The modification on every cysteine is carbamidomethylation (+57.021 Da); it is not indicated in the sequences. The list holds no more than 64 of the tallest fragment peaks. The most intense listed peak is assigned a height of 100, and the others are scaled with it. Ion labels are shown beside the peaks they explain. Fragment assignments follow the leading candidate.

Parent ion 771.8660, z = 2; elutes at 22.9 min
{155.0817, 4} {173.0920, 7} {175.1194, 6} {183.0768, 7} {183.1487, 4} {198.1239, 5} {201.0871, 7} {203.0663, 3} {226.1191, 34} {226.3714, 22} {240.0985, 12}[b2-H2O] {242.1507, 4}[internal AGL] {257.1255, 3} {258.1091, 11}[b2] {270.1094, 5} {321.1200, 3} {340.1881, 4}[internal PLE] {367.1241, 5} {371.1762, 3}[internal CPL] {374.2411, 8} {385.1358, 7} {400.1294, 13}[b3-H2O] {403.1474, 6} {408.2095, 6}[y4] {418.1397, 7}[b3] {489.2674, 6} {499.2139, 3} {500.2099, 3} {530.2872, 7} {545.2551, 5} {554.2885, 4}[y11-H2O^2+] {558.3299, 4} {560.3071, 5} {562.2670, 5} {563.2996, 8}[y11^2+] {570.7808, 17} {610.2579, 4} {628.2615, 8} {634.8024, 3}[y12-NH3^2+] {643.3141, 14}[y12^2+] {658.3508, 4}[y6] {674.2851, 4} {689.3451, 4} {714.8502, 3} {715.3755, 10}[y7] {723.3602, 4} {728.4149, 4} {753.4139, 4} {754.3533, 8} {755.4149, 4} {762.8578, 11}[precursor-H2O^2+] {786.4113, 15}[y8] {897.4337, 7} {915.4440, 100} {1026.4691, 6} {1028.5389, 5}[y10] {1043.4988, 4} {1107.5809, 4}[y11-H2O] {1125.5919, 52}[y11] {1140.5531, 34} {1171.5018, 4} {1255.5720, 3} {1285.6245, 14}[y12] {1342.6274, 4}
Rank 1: EQCPLEAGLHSSSK, 0.99
Modifications: only the fixed ones; Molecular formula: C63H103N19O24S; Calculated monoisotopic mass: 1541.7144 Da; Explained intensity: 34%; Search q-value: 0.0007; Protein match: Supervillin (SVIL, O95425); Species: Homo sapiens; Precursor neutral mass: 1541.717 Da; Order not fixed by the main ion series: E1-Q2, L5-E6, L9-H10, S11-K14
Probable second peptide in the scan: EASDPQPEEADGGLK/2 at m/z 771.85, with b2 201.0871, y4 374.2411, b4 403.1474, y5 489.2674, y6 560.3071, b6 628.2615, y7 689.3451, y9 915.4440, y10 1043.4988, y11 1140.5531

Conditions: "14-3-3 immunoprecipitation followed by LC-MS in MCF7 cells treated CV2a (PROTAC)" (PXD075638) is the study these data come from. The sample originates from Homo sapiens. Proteins were digested with trypsin. Setup: Orbitrap Exploris 480, HCD.